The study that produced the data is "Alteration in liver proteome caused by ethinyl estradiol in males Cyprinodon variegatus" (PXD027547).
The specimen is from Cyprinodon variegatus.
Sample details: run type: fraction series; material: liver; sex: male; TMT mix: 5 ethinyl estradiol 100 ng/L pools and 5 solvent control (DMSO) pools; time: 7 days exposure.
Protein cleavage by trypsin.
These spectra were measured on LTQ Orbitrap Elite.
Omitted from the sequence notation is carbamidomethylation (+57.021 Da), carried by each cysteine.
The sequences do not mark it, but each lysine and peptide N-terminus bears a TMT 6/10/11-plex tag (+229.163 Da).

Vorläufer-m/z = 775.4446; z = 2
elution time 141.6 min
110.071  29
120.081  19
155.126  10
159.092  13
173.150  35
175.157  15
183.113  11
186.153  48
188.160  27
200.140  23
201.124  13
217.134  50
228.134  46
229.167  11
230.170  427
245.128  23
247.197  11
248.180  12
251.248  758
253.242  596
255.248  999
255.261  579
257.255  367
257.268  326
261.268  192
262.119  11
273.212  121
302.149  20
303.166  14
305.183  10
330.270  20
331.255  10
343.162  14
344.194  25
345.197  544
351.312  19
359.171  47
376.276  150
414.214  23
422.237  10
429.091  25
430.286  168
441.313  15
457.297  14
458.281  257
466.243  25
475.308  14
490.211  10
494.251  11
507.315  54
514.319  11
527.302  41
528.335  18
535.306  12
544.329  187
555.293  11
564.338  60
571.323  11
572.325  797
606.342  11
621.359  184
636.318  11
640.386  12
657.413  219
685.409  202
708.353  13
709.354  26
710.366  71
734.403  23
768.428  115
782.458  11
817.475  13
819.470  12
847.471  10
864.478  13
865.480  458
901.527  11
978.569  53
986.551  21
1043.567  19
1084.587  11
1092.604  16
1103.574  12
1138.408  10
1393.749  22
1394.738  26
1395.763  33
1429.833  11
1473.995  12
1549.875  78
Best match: DLNLPFGGMK - 99%
Monoisotopic mass: 1548.8740 Da
Precursor mass error: +0.4 ppm
Share of listed intensity explained: 45%
Bond coverage: 9 of 9
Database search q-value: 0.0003
From protein: Aldehyde dehydrogenase 8 family, member A1 (A0A3Q2C7C0)
Residues: 431-440
Species: Cyprinodon variegatus
Measured neutral mass: 1548.875 Da
Order not fixed by the main ion series: none
Peak labels: 120.081 is imm F | 230.170 is intact tag | 262.119 is internal-FGG | 302.149 is internal-PFG | 345.197 is b1 | 359.171 is internal-PFGG | 376.276 is y1 | 430.286 is a2 | 458.281 is b2 | 490.211 is internal-PFGGM | 507.315 is y2 | 544.329 is a3 | 555.293 is b3-NH3 | 564.338 is y3 | 572.325 is b3 | 621.359 is y4 | 657.413 is a4 | 685.409 is b4 | 768.428 is y5 | 782.458 is b5 | 865.480 is y6 | 978.569 is y7 | 986.551 is b7 | 1043.567 is b8 | 1092.604 is y8 | 1549.875 is parent